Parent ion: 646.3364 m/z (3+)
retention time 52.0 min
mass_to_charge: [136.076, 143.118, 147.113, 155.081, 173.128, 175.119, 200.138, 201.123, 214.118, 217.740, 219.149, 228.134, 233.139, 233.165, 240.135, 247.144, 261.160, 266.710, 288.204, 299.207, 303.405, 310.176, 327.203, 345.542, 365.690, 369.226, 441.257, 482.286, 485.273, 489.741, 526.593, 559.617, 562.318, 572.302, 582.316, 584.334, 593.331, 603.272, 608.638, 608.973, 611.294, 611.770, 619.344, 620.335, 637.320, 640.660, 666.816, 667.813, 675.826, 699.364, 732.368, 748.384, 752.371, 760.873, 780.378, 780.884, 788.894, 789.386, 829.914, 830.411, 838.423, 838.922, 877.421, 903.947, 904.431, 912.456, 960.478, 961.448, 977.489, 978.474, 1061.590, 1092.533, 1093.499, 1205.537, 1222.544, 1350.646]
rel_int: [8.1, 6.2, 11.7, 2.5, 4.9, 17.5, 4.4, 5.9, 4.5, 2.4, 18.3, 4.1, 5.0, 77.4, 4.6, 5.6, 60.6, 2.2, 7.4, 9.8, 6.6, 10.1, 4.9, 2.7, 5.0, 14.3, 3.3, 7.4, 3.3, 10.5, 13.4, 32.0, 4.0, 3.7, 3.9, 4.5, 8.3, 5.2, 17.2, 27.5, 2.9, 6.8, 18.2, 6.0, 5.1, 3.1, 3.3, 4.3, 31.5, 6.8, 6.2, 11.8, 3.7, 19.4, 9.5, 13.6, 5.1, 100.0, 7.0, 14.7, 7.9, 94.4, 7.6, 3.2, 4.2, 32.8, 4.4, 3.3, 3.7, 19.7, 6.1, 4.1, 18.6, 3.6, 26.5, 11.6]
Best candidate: IFVGGIKEDTEEHH(+57.02)LR
Estimated confidence: tentative
Could also be: LFVGGIKEDTEEHH(+57.02)LR [tentative]
Observed mass: 1935.987 Da
Annotation under the best match: 175.119: y1 | 288.204: y2 | 482.286: y3 | 619.344: y4 | 310.176: y4 2+ | 748.384: y5 | 877.421: y6 | 978.474: y7 | 489.741: y7 2+ | 1093.499: y8 | 1222.544: y9 | 611.770: y9 2+ | 1350.646: y10 | 675.826: y10 2+ | 732.368: y11 2+ | 760.873: y12 2+ | 789.386: y13 2+ | 526.593: y13 3+ | 838.922: y14 2+ | 559.617: y14 3+ | 912.456: y15 2+ | 608.638: y15 3+ | 261.160: b2 | 365.690: y5-H2O 2+ | 960.478: y7-H2O | 961.448: y7-NH3 | 603.272: y9-NH3 2+ | 666.816: y10-H2O 2+ | 752.371: y12-NH3 2+ | 780.378: y13-H2O 2+ | 780.884: y13-NH3 2+ | 829.914: y14-H2O 2+ | 830.411: y14-NH3 2+ | 903.947: y15-NH3 2+ | 233.165: a2 | 640.660: precursor-NH3 3+ | 214.118: int. VGG | 219.149: int. FV-CO | 228.134: int. GGI | 247.144: int. FV | 299.207: int. GIK | 327.203: int. VGGI | 608.973: y15 3+ M+1

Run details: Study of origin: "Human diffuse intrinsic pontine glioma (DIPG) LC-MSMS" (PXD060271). Taxon: Homo sapiens. Experimental condition: material: cells; extract: anti-Flag immunoprecipitation. Protein digestion was performed with trypsin. Instrument used: Q Exactive HF. Fragmentation used: HCD.